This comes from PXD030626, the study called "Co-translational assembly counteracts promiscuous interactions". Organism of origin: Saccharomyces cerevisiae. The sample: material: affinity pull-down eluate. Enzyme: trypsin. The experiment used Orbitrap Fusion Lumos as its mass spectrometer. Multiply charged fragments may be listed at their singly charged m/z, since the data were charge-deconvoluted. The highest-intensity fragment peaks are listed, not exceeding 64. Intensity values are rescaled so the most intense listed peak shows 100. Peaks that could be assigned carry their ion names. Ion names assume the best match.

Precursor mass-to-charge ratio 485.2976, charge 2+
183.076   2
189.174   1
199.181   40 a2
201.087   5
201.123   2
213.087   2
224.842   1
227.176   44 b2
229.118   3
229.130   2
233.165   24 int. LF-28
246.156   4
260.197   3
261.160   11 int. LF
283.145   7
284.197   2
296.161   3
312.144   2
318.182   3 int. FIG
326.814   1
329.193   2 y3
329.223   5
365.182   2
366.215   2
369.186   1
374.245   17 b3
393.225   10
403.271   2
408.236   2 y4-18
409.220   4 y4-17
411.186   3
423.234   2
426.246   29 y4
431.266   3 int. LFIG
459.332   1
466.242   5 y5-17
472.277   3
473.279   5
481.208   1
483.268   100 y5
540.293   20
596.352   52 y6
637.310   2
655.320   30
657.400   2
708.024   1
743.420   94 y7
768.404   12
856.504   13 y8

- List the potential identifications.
  * ILFIGPPGR	0.99

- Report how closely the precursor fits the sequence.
  Against the calculated m/z of 485.2976, the error is -0.1 ppm.

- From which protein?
  Acetyl-CoA carboxylase, mitochondrial (HFA1, P32874), residues 246 to 254.